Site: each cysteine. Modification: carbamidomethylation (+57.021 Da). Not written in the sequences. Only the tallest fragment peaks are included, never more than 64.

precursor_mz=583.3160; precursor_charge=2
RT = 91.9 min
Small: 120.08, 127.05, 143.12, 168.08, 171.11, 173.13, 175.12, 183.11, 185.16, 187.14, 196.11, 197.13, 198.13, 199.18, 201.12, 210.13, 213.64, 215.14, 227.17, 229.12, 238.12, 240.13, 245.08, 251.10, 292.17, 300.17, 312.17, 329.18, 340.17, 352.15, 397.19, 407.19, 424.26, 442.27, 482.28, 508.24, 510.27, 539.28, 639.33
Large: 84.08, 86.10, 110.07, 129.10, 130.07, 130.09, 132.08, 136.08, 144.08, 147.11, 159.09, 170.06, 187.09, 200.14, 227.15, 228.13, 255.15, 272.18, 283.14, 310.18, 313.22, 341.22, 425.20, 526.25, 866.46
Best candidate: WLGGLLTN(deam)YK (confidence 0.75); or WLGGILTN(deam)YK (confidence 0.25)
Explained peaks (first sequence): Imm-K-NH3 at 84.08 | Imm-L/I at 86.10 | y1-H2O at 129.10 | y1-NH3 at 130.09 | Imm-Y at 136.08 | LG-CO internal at 143.12 | y1 at 147.11 | Imm-W at 159.09 | LG internal at 171.11 | LT-CO internal at 187.14 | LT-H2O internal at 197.13 | LL-CO internal at 199.18 | LT internal at 215.14 | LL internal at 227.17 | LGG internal at 228.13 | a2 at 272.18 | y2-H2O at 292.17 | b2 at 300.17 | y2 at 310.18 | LGGL internal at 341.22 | y3-H2O at 407.19 | y3 at 425.20 | y4-H2O at 508.24 | y4 at 526.25 | y5 at 639.33 | y8 at 866.46

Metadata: Organism: Staphylococcus aureus. The study asks how a phage-resistant clinical Staphylococcus aureus strain of sequence type 239 responds to infection with a Herelleviridae phage. Exponential cultures were either infected with phage vB_SauM-515A1 at MOI 10 or left uninfected for 30 min, in three biological replicates, and analysed by proteomics alongside transcriptomics. Recorded for this sample: strain: SA191REV (sequence type 239); material: cells; medium: LB. Enzyme: trypsin. The peptides were measured on Q Exactive HF.